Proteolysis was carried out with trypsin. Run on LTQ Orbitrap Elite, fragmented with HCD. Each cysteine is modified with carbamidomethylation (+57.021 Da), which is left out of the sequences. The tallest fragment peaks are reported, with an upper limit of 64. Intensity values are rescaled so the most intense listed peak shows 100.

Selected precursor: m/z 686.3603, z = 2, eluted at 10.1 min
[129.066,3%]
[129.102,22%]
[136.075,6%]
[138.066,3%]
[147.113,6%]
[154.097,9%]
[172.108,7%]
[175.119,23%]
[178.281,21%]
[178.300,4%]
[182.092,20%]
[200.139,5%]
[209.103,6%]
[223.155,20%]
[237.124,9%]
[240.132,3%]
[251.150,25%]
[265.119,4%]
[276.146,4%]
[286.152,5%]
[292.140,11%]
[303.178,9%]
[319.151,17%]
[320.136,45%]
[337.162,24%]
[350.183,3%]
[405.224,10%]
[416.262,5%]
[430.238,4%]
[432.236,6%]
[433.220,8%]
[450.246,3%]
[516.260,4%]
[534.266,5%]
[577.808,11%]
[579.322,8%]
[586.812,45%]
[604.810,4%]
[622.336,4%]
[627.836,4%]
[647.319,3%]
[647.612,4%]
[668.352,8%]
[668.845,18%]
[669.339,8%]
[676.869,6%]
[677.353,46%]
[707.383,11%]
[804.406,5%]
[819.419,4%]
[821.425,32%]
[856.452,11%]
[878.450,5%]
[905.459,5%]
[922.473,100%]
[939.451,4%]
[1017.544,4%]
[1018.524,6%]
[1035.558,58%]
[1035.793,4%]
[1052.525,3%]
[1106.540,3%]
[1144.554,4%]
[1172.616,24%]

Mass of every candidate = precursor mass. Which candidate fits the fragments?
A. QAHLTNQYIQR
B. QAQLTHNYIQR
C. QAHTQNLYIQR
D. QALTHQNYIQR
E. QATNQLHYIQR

Answer: A
The b and y ions that match come to 13 for A, 7 for B, 9 for C, 9 for D and 7 for E.

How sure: 99%
Identified fragments:
ion	m/z
Y immonium	136.075
a2	172.108
y1	175.119
b2-H2O	182.092
int AH	209.103
int HL-CO	223.155
int HL	251.150
y2-NH3	286.152
y2	303.178
b3-H2O	319.151
b3-NH3	320.136
b3	337.162
y3	416.262
b4-H2O	432.236
b4-NH3	433.220
b4	450.246
b5-NH3	534.266
y9-H2O^2	577.808
y4	579.322
y9^2	586.812
y10^2	622.336
prec-H2O^2	677.353
y5	707.383
y6-NH3	804.406
y6	821.425
y7	922.473
y8-H2O	1017.544
y8-NH3	1018.524
y8	1035.558
b9-NH3	1052.525
y9	1172.616